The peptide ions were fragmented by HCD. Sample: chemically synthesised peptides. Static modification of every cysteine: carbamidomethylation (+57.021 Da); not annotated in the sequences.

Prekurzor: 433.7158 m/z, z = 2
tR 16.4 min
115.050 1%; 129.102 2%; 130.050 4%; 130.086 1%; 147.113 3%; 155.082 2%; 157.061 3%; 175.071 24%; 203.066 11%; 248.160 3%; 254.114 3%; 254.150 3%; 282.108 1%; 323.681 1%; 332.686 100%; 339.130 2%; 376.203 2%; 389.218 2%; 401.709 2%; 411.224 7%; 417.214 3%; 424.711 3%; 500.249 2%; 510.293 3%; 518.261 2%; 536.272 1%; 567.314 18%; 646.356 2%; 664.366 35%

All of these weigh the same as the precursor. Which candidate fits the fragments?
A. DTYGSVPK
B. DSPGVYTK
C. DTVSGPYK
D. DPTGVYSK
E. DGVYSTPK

B

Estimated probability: 0.99
Explained peaks:
129.102 y1-H2O
130.086 y1-NH3
147.113 y1
155.082 internal PG
175.071 a2
203.066 b2
248.160 y2
254.150 internal PGV
282.108 b3-H2O
323.681 y6-H2O 2+
332.686 y6 2+
339.130 b4-H2O
376.203 y7 2+
411.224 y3
417.214 internal PGVY
424.711 precursor-H2O 2+
510.293 y4
518.261 internal PGVYT
567.314 y5
646.356 y6-H2O
664.366 y6